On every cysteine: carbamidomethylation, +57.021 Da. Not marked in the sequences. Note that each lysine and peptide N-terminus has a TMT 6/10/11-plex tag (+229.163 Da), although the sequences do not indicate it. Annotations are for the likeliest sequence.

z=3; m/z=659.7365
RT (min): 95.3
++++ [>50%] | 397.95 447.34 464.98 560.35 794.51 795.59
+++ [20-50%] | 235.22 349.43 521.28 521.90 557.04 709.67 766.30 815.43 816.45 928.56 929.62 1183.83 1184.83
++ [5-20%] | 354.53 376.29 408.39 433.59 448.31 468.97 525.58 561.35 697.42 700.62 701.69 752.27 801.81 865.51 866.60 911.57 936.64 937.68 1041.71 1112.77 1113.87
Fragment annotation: y1 376.29; y2 447.34; y3 560.35; y4 697.42; y4^2+ 349.43; y5 794.51; y5^2+ 397.95; y6 865.51; y6^2+ 433.59; y7 936.64; y7^2+ 468.97; y8^2+ 525.58; b6 815.43; b6^2+ 408.39; b7 928.56; b7^2+ 464.98; b8 1041.71; b8^2+ 521.28; b9 1112.77; b9^2+ 557.04; b10 1183.83; b12^2+ 709.67; b13^2+ 766.30; b14^2+ 801.81; b7-NH3 911.57; b12-H2O^2+ 700.62; y2 13C 448.31; y3 13C 561.35; y5 13C 795.59; b6 13C 816.45; b9 13C 1113.87; b10 13C 1184.83
Peptide matches:
1. AVETANIIAAPHLAK (99%)
PTMs: only the fixed ones
Error: +2.6 ppm
Matched intensity: 87%
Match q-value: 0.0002
Protein's organism: Paratrimastix pyriformis
Observed mass: 1976.188 Da

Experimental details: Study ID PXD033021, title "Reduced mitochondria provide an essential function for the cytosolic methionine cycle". Sample organism: Paratrimastix pyriformis. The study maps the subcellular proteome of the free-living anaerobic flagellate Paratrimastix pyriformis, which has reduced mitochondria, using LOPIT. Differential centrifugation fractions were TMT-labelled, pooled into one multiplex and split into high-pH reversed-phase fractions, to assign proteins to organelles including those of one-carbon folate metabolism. Recorded for this sample: material: cells; tmt channels: differential centrifugation subcellular fractions (LOPIT). For digestion, trypsin was used. The peptide ions were fragmented by CID; the mass spectrometer was Orbitrap Fusion. Low-resolution MS/MS; allow 0.5 m/z on fragment masses.